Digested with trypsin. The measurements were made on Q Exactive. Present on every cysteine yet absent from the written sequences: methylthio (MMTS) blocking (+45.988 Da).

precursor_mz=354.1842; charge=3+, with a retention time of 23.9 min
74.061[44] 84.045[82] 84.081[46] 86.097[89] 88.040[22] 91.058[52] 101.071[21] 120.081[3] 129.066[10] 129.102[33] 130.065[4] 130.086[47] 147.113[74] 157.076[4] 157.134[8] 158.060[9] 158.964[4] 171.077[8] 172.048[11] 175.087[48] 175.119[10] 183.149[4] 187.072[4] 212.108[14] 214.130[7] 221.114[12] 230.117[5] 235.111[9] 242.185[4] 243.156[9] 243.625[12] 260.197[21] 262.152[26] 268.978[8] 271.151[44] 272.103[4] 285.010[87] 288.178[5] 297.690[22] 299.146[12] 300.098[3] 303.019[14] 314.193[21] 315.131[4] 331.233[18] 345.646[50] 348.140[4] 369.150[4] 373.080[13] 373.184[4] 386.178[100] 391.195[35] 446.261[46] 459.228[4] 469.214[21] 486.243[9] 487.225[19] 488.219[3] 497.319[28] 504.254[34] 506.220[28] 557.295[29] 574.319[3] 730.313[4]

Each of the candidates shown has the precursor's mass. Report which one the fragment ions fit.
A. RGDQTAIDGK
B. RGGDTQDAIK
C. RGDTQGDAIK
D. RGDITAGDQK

B, namely RGGDTQDAIK.

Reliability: confident, 99%
Marked peaks: y1(2+) = 74.061; imm. Q-17 = 84.045; imm. K-17 = 84.081; imm. L/I = 86.097; imm. D = 88.040; imm. Q = 101.071; y1-18 = 129.102; y1-17 = 130.086; y1 = 147.113; internal DA = 187.072; b2 = 214.130; b5-18(2+) = 235.111; y2-18 = 242.185; a3 = 243.156; y2 = 260.197; b3 = 271.151; internal QDA = 315.131; y3 = 331.233; b4-17 = 369.150; b4 = 386.178; y4 = 446.261; a5 = 459.228; b5-18 = 469.214; b5 = 487.225; y5-17 = 557.295; y5 = 574.319; b7 = 730.313